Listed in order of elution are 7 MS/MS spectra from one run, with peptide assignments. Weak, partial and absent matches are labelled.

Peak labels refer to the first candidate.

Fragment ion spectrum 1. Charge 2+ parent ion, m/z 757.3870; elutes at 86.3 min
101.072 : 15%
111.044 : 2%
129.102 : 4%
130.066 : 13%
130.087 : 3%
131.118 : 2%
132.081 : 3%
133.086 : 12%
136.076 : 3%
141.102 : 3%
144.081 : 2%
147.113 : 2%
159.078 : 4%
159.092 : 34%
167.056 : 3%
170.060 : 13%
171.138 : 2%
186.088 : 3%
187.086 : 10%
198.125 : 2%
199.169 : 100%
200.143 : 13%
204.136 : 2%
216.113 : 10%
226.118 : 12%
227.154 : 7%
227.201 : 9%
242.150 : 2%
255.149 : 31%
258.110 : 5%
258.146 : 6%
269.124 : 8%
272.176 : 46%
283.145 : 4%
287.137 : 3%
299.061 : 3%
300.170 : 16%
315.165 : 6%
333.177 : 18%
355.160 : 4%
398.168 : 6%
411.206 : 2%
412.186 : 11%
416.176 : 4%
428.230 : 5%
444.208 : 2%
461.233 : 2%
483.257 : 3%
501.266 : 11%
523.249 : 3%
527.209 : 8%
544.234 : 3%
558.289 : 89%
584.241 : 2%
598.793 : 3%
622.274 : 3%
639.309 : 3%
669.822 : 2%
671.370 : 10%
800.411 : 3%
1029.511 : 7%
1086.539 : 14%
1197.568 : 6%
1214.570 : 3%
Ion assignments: 147.113 [y1], 333.177 [y2], 461.233 [y3], 558.289 [y4], 671.370 [y5], 800.411 [y6], 1029.511 [y8], 1086.539 [y9], 300.170 [b2], 428.230 [b3], 129.102 [y1-H2O], 130.087 [y1-NH3], 315.165 [y2-H2O], 444.208 [y3-NH3], 1197.568 [y10-NH3], 598.793 [y10-H2O++], 411.206 [b3-NH3], 272.176 [a2], 159.078 [int(GT)], 186.088 [int(QG)], 198.125 [int(PQ-CO)], 226.118 [int(PQ)], 242.150 [int(LQ)], 258.110 [int(QE)], 269.124 [int(QGT-H2O)], 287.137 [int(QGT)], 416.176 [int(GTQE)], 101.072 [imm. Q], 159.092 [imm. W]
What it could be:
#1 WLQGTQELPQE(cam)K [fair]

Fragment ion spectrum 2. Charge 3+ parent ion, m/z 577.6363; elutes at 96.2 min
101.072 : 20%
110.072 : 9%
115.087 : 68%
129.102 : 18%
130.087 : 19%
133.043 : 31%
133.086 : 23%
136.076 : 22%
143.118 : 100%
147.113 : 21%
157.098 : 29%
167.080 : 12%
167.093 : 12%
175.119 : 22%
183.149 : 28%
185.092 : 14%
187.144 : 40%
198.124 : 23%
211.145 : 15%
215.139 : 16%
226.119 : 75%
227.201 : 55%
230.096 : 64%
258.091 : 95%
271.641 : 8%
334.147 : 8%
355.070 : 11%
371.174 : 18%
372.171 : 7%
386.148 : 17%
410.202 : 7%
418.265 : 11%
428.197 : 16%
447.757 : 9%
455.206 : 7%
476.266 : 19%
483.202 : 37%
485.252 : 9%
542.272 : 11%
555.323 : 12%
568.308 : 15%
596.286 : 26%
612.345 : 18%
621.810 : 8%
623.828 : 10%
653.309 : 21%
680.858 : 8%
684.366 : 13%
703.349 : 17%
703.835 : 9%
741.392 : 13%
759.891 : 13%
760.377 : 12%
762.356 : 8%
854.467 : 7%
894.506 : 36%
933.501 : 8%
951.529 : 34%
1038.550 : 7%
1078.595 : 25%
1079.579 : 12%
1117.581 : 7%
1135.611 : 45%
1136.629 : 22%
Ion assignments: 147.113 [y1], 418.265 [y4], 612.345 [y5], 741.392 [y6], 854.467 [y7], 951.529 [y8], 476.266 [y8++], 1038.550 [y9], 1135.611 [y10], 568.308 [y10++], 680.858 [y12++], 211.145 [b2], 371.174 [b3], 596.286 [b5], 129.102 [y1-H2O], 130.087 [y1-NH3], 623.828 [y11-NH3++], 762.356 [b7-H2O], 183.149 [a2], 386.148 [int(C(cam)PQ)], 410.202 [int(PQPS)], 483.202 [int(PC(cam)PQ)], 101.072 [imm. Q], 110.072 [imm. H], 133.043 [imm. C(cam)]
What it could be:
#1 IPC(cam)PQPSPIEH(cam)GTIK [fair]
#2 IPC(cam)PQPSPIE(cam)HGTIK [speculative]
The fragments leave the site open.

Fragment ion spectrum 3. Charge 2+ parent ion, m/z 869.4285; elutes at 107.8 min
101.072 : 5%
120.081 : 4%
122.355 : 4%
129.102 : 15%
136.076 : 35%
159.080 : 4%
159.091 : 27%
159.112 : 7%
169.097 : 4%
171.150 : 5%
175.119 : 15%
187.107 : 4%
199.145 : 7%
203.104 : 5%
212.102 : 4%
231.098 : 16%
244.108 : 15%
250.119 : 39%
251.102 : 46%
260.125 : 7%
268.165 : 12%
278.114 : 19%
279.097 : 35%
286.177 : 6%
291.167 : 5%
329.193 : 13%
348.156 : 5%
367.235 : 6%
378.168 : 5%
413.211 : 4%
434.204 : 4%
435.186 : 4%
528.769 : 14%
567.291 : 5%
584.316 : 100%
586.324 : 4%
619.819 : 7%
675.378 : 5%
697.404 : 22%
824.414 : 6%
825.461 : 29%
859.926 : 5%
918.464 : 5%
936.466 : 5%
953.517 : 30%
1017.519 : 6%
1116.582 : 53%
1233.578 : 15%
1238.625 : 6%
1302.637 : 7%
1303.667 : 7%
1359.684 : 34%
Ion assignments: 175.119 [y1], 329.193 [y3], 584.316 [y6], 697.404 [y7], 825.461 [y8], 953.517 [y9], 1116.582 [y10], 435.186 [b4], 413.211 [y4-NH3], 567.291 [y6-NH3], 859.926 [p-H2O++], 268.165 [int(LPG)], 378.168 [int(YVD)], 101.072 [imm. Q], 136.076 [imm. Y], 159.091 [imm. W]
What it could be:
#1 GYVDWYQQLPGTGPR as its M+1 isotope [firm]
Intensity explained: 49% | Order not shown by the fragments: G1-D4, P10-T12, G13-P14

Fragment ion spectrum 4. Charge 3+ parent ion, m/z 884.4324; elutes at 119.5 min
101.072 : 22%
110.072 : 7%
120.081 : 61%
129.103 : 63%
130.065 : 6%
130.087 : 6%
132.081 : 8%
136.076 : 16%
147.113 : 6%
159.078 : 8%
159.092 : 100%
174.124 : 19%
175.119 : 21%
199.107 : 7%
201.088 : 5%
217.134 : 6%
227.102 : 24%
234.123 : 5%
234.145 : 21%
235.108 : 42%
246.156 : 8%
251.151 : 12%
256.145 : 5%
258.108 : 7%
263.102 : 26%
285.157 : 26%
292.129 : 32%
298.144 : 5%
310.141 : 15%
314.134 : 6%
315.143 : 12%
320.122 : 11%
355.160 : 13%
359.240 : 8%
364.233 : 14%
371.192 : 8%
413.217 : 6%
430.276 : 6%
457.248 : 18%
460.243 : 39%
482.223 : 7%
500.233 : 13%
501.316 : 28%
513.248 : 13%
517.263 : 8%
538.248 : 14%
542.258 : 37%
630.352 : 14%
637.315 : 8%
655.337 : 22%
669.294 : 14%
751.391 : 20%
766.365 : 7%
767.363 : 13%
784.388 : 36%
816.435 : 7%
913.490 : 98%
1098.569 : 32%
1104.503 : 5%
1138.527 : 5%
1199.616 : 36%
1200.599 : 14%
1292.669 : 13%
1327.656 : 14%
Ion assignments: 175.119 [y1], 246.156 [y2], 359.240 [y3], 430.276 [y4], 501.316 [y5], 630.352 [y6], 816.435 [y7], 913.490 [y8], 457.248 [y8++], 1098.569 [y10], 1199.616 [y11], 285.157 [b2], 413.217 [b3], 542.258 [b4], 655.337 [b5], 784.388 [b6], 1138.527 [b10], 766.365 [b6-H2O], 767.363 [b6-NH3], 129.103 [a1], 159.078 [int(TG)], 199.107 [int(EP-CO)], 201.088 [int(EA)], 227.102 [int(EP)], 258.108 [int(QE)], 315.143 [int(WQ)], 355.160 [int(PEAG)], 371.192 [int(QEL)], 500.233 [int(QELE)], 101.072 [imm. Q], 159.092 [imm. W]
What it could be:
#1 (cam)-VQQELEPEAGWQTGQPWEAALAR [fair]

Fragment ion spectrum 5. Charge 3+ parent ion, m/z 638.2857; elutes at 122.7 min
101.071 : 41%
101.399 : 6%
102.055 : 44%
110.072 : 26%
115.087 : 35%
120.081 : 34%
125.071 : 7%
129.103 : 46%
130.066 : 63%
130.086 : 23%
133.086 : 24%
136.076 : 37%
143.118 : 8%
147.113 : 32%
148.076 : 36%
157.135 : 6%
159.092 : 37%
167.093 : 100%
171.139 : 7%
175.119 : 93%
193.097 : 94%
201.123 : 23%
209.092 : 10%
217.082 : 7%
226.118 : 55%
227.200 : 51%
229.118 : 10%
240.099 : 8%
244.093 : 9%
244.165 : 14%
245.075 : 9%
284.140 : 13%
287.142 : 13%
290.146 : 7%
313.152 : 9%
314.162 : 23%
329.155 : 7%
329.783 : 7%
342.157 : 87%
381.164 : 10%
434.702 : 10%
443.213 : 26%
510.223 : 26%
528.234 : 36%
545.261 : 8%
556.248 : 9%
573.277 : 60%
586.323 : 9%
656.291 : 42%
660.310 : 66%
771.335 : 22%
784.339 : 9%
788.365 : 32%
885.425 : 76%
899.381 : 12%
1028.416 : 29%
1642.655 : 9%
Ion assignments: 175.119 [y1], 290.146 [y2], 573.277 [y4], 287.142 [y4++], 660.310 [y5], 788.365 [y6], 885.425 [y7], 443.213 [y7++], 342.157 [b2], 528.234 [b3], 656.291 [b4], 784.339 [b5], 899.381 [b6], 1028.416 [b7], 556.248 [y4-NH3], 771.335 [y6-NH3], 434.702 [y7-NH3++], 510.223 [b3-H2O], 167.093 [a1], 314.162 [a2], 217.082 [int(DE-CO)], 226.118 [int(PQ)], 244.093 [int(QD)], 245.075 [int(DE)], 284.140 [int(PW)], 313.152 [int(PQS)], 101.071 [imm. Q], 102.055 [imm. E], 110.072 [imm. H], 120.081 [imm. F], 159.092 [imm. W]
What it could be:
#1 (cam)-HFWQQDEPQSPWDR [tentative]
#2 H(cam)FWQQDEPQSPWDR [speculative]
The fragments leave the site open.

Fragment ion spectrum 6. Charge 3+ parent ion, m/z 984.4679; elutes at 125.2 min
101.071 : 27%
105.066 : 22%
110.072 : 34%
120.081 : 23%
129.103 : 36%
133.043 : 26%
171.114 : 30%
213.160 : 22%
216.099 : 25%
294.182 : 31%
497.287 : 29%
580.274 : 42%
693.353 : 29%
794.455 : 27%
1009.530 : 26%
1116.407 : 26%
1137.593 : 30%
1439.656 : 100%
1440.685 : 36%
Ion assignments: 294.182 [y2], 580.274 [y5], 693.353 [y6], 1439.656 [y13], 213.160 [b2], 497.287 [b4], 794.455 [b7], 1009.530 [b9], 1137.593 [b10], 129.103 [y1-H2O], 216.099 [int(SQ)], 101.071 [imm. Q], 110.072 [imm. H], 120.081 [imm. F], 133.043 [imm. C(cam)]
What it could be:
#1 VLFHPTVSQQQSC(cam)PTC(cam)STSLLNGDFK [good]
Intensity explained: 82% | Source protein: Inter-alpha-trypsin inhibitor heavy chain H1 (ITIH1, A0A8I3Q1V1) | Protein positions: 231-256 | Order not shown by the fragments: V1-L2, F3-H4, P5-V7, S8-Q9, Q11-C13, P14-L20, N22-D24, F25-K26

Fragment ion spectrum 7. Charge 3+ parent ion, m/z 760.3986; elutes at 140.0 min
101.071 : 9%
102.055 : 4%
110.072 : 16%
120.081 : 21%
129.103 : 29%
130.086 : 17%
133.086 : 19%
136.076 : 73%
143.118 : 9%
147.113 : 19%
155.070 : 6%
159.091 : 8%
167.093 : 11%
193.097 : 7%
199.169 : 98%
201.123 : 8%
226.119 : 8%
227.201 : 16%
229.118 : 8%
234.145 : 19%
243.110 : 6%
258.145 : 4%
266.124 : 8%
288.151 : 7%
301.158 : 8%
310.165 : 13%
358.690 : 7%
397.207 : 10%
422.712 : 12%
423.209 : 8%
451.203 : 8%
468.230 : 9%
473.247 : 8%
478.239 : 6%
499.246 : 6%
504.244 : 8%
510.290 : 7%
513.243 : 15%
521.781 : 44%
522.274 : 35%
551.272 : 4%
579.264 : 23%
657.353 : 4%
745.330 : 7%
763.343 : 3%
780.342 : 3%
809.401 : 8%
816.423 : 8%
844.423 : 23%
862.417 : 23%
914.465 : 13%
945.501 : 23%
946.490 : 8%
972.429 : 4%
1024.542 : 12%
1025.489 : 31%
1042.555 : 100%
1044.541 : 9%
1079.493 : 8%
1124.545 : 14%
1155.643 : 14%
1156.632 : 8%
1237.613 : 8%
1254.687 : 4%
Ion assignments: 147.113 [y1], 234.145 [y2], 945.501 [y8], 473.247 [y8++], 1042.555 [y9], 521.781 [y9++], 1155.643 [y10], 243.110 [b2], 451.203 [b4], 579.264 [b5], 763.343 [b7], 862.417 [b8], 1025.489 [b9], 513.243 [b9++], 1124.545 [b10], 129.103 [y1-H2O], 130.086 [y1-NH3], 1024.542 [y9-H2O], 745.330 [b7-H2O], 422.712 [b8-H2O++], 504.244 [b9-H2O++], 423.209 [a4], 551.272 [a5], 201.123 [int(LS)], 226.119 [int(QP)], 266.124 [int(HQ)], 101.071 [imm. Q], 102.055 [imm. E], 110.072 [imm. H], 136.076 [imm. Y]
What it could be:
#1 (cam)-GQAHQPSVYVLPPSREELSK [fair]
#2 GQAH(cam)QPSVYVLPPSREELSK [speculative]
The fragments leave the site open.

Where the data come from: organism=Canis lupus familiaris. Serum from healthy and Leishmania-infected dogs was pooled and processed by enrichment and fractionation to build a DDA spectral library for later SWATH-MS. Sample details: material: serum; extract: SCX elution 100 mM NH4HCO3. Digestion enzyme: trypsin. These spectra were measured on Q Exactive.